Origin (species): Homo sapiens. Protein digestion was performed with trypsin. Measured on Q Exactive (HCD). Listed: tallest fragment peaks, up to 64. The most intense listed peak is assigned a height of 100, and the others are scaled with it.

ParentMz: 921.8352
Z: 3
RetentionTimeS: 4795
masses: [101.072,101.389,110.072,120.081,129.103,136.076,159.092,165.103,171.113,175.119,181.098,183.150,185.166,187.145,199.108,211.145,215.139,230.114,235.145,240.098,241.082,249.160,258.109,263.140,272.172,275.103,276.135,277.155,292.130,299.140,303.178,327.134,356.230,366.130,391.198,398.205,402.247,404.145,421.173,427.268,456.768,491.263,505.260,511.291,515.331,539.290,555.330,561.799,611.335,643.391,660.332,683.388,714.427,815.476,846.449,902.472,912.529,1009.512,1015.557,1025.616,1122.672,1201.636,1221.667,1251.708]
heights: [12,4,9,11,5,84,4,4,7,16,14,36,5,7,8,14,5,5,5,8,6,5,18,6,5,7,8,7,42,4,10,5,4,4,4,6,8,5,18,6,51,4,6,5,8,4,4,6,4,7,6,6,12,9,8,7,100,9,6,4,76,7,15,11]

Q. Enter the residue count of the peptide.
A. A total of 22 residues.

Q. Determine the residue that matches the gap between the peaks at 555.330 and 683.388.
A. The interval measures 128.058 and matches glutamine (Q), residue mass 128.059.

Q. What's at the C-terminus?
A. Arginine (R).

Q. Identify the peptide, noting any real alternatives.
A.
- K[+114.0429]LAQQYYLVYQEPIPTAQLVQR (confidence 99%)

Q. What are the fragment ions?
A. {"101.072": "imm(Q)", "136.076": "imm(Y)", "171.113": "internal-PT-CO", "175.119": "y1", "181.098": "internal-PT-H2O", "183.150": "internal-PI-CO", "199.108": "internal-PT", "211.145": "internal-PI", "230.114": "internal-QE-CO", "235.145": "internal-VY-CO", "240.098": "internal-QE-H2O", "249.160": "internal-YL-CO", "258.109": "internal-QE", "263.140": "internal-VY", "277.155": "internal-YL", "292.130": "internal-QY", "299.140": "internal-YY-CO", "303.178": "y2", "327.134": "internal-YY", "356.230": "b2", "391.198": "internal-VYQ", "398.205": "internal-PTAQ", "402.247": "y3", "421.173": "internal-YQE", "427.268": "b3", "456.768": "y8^2", "505.260": "b7^2", "511.291": "internal-PTAQL", "515.331": "y4", "539.290": "internal-YYLV", "555.330": "b4", "561.799": "b8^2", "611.335": "b9^2", "643.391": "y5", "683.388": "b5", "714.427": "y6", "815.476": "y7", "846.449": "b6", "912.529": "y8", "1009.512": "b7", "1025.616": "y9", "1122.672": "y10", "1221.667": "b9", "1251.708": "y11"}

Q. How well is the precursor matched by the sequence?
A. m/z (calc) = 921.8325; error = +3.0 ppm.

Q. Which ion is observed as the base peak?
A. m/z 912.529 represents y8, namely the last 8 residues (PTAQLVQR), charge 1+.

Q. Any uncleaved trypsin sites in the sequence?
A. No, none.